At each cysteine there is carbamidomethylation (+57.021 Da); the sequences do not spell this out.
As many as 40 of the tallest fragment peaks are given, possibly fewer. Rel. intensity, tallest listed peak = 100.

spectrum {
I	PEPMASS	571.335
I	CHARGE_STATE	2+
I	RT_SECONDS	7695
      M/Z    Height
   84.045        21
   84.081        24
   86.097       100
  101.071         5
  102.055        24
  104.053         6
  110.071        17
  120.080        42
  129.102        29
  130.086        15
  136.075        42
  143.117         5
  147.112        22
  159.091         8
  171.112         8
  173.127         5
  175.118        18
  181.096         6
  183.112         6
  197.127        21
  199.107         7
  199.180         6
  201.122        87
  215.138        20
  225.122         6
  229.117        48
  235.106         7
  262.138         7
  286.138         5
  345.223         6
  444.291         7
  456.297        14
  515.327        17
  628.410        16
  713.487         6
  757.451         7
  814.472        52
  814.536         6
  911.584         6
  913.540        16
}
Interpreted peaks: immonium E-H2O 84.045; immonium L/I 86.097; immonium E 102.055; AV-CO internal 143.117; AV internal 171.112; y1 175.118; a2 201.122; b2 229.117; VGE internal 286.138; y3 345.223; y4 444.291; y5 515.327; y6 628.410; y7 757.451; y8 814.472; y9 913.540
Plausible peptides:
1. DLVGELAVAVR - 0.99
Molecular formula: C50H88N14O16; Calculated monoisotopic mass: 1140.6503 Da; Matched intensity: 57%; Cleavages seen: 8 of 10; Protein match: Alpha-L-fucosidase (FUCA1, A0A671U1Y4); Taxon: Sparus aurata; Neutral mass: 1140.655 Da

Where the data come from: Sample organism: Sparus aurata. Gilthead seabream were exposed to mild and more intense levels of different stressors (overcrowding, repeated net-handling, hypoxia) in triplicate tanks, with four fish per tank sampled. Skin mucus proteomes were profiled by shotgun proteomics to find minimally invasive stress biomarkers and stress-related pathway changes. Sample conditions: material: skin mucus; treatment: hypoxia. Digestion enzyme: trypsin. MS used: Q Exactive.